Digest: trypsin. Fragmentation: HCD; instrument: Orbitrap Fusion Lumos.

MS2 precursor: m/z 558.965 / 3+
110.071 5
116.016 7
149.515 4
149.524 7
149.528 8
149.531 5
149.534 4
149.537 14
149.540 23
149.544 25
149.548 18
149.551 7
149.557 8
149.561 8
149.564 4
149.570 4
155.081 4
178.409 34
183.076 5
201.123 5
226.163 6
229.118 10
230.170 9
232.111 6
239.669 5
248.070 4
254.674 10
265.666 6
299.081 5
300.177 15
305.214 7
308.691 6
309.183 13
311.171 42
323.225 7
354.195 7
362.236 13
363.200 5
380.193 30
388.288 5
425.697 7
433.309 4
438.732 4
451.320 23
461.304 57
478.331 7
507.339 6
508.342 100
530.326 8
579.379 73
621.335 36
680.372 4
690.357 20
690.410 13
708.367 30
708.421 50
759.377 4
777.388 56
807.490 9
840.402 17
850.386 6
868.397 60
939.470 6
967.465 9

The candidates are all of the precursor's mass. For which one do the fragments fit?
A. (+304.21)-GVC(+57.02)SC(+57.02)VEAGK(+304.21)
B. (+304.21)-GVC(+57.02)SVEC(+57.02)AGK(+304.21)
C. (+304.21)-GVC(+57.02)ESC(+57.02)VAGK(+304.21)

(+304.21)-GVC(+57.02)SC(+57.02)VEAGK(+304.21) (A). The matched b and y ions number 13 for A, 9 for B and 8 for C.

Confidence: 0.99
Ions assigned: [(201.123, "int. VE-CO"), (226.163, "y1(2+)"), (229.118, "int. VE"), (248.070, "int. C(+57.02)S"), (254.674, "y2(2+)"), (305.214, "intact tag"), (362.236, "b1"), (433.309, "a2"), (451.320, "y1"), (461.304, "b2"), (508.342, "y2"), (579.379, "y3"), (621.335, "b3"), (680.372, "a4"), (690.357, "b4-H2O"), (690.410, "y4-H2O"), (708.367, "b4"), (708.421, "y4"), (807.490, "y5"), (840.402, "a5"), (850.386, "b5-H2O"), (868.397, "b5"), (939.470, "a6"), (967.465, "b6")]